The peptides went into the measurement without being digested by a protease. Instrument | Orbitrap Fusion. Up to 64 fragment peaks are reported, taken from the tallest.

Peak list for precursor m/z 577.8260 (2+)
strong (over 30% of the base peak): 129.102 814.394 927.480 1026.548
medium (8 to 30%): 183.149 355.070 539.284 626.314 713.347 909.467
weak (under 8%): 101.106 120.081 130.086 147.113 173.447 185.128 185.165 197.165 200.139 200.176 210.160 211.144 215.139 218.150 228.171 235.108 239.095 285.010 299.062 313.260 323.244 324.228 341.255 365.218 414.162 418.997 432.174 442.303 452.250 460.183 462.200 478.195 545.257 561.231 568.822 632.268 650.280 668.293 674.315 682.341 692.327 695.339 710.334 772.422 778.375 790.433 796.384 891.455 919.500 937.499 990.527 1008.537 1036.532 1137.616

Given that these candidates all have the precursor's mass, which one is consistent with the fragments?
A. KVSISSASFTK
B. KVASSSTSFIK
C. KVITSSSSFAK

Answer: C (KVITSSSSFAK).

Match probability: 0.99
What each peak is: 147.113 (y1); 218.150 (y2); 365.218 (y3); 452.250 (y4); 539.284 (y5); 626.314 (y6); 713.347 (y7); 814.394 (y8); 927.480 (y9); 1026.548 (y10); 228.171 (b2); 341.255 (b3); 442.303 (b4); 790.433 (b8); 937.499 (b9); 1008.537 (b10); 129.102 (y1-18); 130.086 (y1-17); 200.139 (y2-18); 695.339 (y7-18); 796.384 (y8-18); 909.467 (y9-18); 210.160 (b2-18); 211.144 (b2-17); 323.244 (b3-18); 324.228 (b3-17); 772.422 (b8-18); 990.527 (b10-18); 101.106 (a1); 200.176 (a2); 313.260 (a3); 568.822 (precursor-18(2+)); 215.139 (int IT); 235.108 (int SF); 120.081 (F immonium)